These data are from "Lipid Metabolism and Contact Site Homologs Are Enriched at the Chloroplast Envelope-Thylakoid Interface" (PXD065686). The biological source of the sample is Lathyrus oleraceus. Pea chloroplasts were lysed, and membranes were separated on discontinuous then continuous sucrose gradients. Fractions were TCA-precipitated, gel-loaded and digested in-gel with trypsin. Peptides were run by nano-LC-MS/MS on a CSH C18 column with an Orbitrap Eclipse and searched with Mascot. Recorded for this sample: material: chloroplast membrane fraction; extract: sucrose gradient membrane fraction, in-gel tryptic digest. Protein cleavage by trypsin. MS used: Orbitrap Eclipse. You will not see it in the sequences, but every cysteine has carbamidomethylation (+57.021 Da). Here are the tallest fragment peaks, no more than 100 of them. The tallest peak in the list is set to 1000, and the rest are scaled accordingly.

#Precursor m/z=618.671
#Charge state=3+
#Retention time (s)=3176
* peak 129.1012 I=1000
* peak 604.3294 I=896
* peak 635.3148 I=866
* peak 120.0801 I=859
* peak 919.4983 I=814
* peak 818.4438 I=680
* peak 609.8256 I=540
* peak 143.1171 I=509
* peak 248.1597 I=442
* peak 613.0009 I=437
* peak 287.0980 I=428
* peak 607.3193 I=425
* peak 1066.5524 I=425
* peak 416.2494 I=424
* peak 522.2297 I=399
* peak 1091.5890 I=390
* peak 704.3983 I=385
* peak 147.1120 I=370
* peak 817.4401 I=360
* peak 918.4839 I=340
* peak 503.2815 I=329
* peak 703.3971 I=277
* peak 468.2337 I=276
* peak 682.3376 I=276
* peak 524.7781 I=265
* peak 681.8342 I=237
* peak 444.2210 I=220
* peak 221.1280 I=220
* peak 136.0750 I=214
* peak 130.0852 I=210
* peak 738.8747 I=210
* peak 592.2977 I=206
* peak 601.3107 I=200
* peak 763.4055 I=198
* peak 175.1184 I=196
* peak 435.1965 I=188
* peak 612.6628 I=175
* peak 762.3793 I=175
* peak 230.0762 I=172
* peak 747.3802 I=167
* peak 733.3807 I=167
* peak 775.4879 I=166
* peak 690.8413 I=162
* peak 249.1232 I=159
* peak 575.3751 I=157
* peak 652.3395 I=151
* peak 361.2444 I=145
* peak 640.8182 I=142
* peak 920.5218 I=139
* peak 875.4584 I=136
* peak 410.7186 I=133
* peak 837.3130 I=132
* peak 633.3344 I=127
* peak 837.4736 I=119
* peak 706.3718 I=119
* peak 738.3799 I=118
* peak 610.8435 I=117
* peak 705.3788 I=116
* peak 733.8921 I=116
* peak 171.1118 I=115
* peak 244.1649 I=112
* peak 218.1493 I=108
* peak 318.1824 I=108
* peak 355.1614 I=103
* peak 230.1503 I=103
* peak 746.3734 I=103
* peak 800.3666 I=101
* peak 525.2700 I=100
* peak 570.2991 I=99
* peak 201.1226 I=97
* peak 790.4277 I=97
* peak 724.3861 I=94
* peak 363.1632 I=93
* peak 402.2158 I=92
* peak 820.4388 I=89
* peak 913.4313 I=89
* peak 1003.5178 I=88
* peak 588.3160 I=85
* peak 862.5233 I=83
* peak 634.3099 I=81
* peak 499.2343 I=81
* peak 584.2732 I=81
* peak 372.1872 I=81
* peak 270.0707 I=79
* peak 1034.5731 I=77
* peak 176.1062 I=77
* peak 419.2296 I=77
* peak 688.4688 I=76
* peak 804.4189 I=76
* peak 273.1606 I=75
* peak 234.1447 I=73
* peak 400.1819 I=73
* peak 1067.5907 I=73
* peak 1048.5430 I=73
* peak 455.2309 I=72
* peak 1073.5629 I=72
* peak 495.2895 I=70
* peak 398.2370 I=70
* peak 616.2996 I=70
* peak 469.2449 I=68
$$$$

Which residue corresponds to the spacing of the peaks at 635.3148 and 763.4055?
gap=128.0907; residue=lysine (K); residue mass=128.0950

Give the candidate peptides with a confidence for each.
RYDSIKGDGSSITLLTK
How sure: firm, 99%
Other candidates: none close

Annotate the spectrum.
mz,ion
147.1120,y1
248.1597,y2
361.2444,y3
575.3751,y5
688.4688,y6
775.4879,y7
862.5233,y8
1034.5731,y10
1091.5890,y11
435.1965,b3
522.2297,b4
635.3148,b5
763.4055,b6
820.4388,b7
410.7186,b7 2+
468.2337,b8 2+
690.8413,b13 2+
747.3802,b14 2+
129.1012,y1-H2O
130.0852,y1-NH3
230.1503,y2-H2O
746.3734,b6-NH3
681.8342,b13-H2O 2+
682.3376,b13-NH3 2+
738.3799,b14-H2O 2+
738.8747,b14-NH3 2+
607.3193,a5
612.6628,precursor-H2O 3+
613.0009,precursor-NH3 3+
230.0762,internal GDG
136.0750,imm Y
Probable co-eluting peptide: GIFTNVTSPTAK (2+), giving b2 171.1118, y2 218.1493, b3 318.1824, y4 416.2494, b4 419.2296, y5 503.2815, y6 604.3294, y7 703.3971, y8 817.4401, y9 918.4839